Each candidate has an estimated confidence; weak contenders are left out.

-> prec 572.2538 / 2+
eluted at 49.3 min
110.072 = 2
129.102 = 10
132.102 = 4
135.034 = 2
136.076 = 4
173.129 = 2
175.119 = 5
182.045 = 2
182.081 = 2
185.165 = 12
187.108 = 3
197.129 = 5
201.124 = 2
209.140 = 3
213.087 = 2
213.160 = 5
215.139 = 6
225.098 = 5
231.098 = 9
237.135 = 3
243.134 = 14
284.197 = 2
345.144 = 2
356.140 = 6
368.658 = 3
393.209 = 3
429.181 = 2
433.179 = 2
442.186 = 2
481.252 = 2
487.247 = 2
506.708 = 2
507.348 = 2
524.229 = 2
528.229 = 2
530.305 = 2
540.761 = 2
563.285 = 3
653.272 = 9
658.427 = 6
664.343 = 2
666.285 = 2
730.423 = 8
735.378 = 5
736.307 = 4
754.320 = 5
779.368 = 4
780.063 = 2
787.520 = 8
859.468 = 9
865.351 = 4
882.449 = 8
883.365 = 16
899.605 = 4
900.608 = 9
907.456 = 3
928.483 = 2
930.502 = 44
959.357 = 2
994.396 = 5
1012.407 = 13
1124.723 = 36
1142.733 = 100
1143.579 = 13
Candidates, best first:
1. SHMPAETEEL, very strong, 99%
Formula: C47H74N12O19S; Theoretical neutral mass: 1142.4914 Da; Precursor error: +1.4 ppm; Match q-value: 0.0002; Organism: Homo sapiens; Neutral mass: 1142.493 Da; Order taken from the database: S1-H2, P4-A5
Assigned peaks:
883.365  b8
243.134  y2-18
1012.407  b9
653.272  b6
356.140  b3
754.320  b7
225.098  b2
994.396  b9-18
865.351  b8-18
736.307  b7-18
132.102  y1
368.658  b7-18^2+
433.179  b8-18^2+
429.181  int. MPAE
524.229  b5
110.072  imm. H
528.229  int. PAETE
506.708  b9^2+
442.186  b8^2+

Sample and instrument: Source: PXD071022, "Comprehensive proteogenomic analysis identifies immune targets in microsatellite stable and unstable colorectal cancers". Species: Homo sapiens. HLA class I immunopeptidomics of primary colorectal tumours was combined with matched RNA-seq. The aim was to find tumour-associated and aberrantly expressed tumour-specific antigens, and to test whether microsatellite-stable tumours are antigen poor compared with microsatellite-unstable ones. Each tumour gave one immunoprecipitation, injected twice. Conditions of this sample: material: primary tumor tissue (colon); clinical group: colorectal adenocarcinoma; extract: HLA class I peptides (W6/32 immunoprecipitation). Measurement was carried out with no protease digestion. Analysis was carried out on Orbitrap Ascend.